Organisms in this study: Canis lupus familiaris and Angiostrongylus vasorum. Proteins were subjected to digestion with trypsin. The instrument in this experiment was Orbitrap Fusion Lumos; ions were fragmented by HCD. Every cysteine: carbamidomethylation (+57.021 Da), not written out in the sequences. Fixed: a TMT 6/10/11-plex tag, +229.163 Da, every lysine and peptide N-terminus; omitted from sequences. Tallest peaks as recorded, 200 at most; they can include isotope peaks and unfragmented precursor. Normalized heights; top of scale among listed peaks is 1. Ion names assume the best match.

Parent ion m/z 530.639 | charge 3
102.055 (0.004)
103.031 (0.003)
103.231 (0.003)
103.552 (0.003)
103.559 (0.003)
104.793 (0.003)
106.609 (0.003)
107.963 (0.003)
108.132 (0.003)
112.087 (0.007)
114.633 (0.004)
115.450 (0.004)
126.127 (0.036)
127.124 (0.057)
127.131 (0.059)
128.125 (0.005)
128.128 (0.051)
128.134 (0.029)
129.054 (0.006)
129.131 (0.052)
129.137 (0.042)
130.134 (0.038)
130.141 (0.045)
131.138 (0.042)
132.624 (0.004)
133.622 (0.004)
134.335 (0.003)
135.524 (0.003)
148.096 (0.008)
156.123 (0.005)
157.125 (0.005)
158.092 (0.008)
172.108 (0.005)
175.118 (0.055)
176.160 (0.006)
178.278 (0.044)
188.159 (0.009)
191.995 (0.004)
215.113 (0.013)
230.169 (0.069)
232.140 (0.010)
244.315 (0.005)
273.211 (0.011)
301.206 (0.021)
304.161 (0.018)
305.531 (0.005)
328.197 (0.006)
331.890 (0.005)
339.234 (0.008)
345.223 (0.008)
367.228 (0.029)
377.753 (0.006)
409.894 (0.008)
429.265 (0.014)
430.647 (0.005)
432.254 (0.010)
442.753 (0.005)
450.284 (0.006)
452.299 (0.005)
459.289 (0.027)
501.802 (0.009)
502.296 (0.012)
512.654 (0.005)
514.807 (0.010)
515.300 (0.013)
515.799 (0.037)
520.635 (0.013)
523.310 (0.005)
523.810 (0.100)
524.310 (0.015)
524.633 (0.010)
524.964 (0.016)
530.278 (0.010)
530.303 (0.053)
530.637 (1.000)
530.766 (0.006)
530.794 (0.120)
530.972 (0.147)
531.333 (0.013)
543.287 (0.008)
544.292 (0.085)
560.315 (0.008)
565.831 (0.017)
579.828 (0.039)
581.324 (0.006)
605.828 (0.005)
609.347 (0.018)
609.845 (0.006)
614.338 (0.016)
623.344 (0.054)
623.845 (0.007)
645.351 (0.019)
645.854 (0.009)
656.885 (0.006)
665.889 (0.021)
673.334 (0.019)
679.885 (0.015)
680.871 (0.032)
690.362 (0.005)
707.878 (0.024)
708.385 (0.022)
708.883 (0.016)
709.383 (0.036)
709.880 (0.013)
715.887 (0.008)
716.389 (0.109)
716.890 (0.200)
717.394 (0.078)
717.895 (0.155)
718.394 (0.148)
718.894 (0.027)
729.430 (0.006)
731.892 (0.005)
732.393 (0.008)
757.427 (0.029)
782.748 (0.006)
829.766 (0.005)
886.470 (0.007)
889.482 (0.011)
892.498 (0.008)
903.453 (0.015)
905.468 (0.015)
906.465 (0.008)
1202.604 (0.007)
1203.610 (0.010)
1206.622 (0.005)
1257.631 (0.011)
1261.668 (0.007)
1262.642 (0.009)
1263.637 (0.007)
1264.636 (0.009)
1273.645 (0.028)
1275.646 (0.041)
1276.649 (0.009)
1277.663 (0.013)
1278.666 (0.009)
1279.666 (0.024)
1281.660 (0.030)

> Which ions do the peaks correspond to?
175.118 y1 +R | 232.140 y2 +G | 345.223 y3 +L | 432.254 y4 +S | 560.315 y5 +Q | 459.289 y6²⁺ +K | 523.810 y7²⁺ +E | 581.324 y8²⁺ +D | 645.351 y9²⁺ +Q | 301.206 b1 +A | 429.265 b2 +Q | 544.292 b3 +D | 673.334 b4 +E | 515.799 b5²⁺ +K | 579.828 b6²⁺ +Q | 623.344 b7²⁺ +S | 679.885 b8²⁺ +L | 158.092 y1-NH3 | 215.113 y2-NH3 | 328.197 y3-NH3 | 543.287 y5-NH3 | 450.284 y6-H2O²⁺ | 514.807 y7-H2O²⁺ | 515.300 y7-NH3²⁺ | 614.338 b7-H2O²⁺ | 273.211 a1 | 524.633 precursor-H2O³⁺ | 524.964 precursor-NH3³⁺ | 530.637 precursor³⁺ | 102.055 imm E | 112.087 imm R-NH3 | 230.169 intact tag | 126.127 reporter | 127.124 reporter | 127.131 reporter | 128.125 reporter | 128.128 reporter | 128.134 reporter | 129.131 reporter | 129.137 reporter | 130.134 reporter | 130.141 reporter | 131.138 reporter | 524.310 y7²⁺ iso1 | 530.972 precursor³⁺ iso1 | 623.845 b7²⁺ iso1 | 645.854 y9²⁺ iso1

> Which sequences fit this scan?
* AQDEKQSLGR	near certain

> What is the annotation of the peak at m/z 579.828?
m/z 579.828 corresponds to b6²⁺, i.e. the first 6 residues (AQDEKQ), charge 2+.

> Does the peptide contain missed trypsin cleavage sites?
Cleavage did not occur after K5; the total is 1.

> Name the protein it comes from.
Phosphatidylinositol-glycan-specific phospholipase D (GPLD1, A0A8P0PCS1, Canis lupus), residues 616 to 625.